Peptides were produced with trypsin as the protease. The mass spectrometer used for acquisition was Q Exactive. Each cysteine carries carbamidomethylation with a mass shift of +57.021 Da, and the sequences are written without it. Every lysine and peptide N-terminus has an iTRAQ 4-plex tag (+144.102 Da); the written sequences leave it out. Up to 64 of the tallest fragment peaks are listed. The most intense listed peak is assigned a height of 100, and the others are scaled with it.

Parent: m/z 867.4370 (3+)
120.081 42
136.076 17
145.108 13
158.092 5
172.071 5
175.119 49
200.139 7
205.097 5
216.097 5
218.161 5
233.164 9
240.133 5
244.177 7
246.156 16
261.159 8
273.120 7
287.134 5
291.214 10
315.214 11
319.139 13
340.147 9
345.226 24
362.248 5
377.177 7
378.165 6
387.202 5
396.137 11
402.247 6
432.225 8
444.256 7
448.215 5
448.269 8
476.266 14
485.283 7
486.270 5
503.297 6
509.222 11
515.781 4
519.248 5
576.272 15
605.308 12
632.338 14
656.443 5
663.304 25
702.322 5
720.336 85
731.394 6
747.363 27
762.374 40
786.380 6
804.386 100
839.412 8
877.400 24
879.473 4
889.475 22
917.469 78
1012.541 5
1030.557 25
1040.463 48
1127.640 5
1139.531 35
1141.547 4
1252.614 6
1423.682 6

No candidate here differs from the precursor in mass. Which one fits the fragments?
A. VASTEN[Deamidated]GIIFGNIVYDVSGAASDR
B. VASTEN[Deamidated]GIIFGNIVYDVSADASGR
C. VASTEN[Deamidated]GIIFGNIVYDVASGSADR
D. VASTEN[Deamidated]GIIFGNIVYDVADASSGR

Answer: A
Series b and y, matched ions: 21 for A, 18 for B, 18 for C and 17 for D.

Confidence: 99%
Ions assigned:
804.386 → b7
917.469 → b8
175.119 → y1
1040.463 → y10
120.081 → imm(F)
762.374 → y8
1139.531 → y11
747.363 → b6
663.304 → y7
1030.557 → b9
877.400 → y9
889.475 → a8
136.076 → imm(Y)
576.272 → y6
632.338 → b5
145.108 → tag ion
319.139 → internal-FGN
315.214 → b2
233.164 → internal-IF-CO
432.225 → internal-IFGN
261.159 → internal-IF
377.177 → y3
485.283 → b4-H2O
244.177 → b1
273.120 → y2-NH3
378.165 → internal-VYD
1252.614 → y12
786.380 → b7-H2O
402.247 → b3
1423.682 → y14
503.297 → b4
287.134 → internal-SGAA
158.092 → y1-NH3
172.071 → internal-GN
519.248 → y5
205.097 → internal-FG
448.215 → y4
216.097 → y4-NH3^2
1012.541 → b9-H2O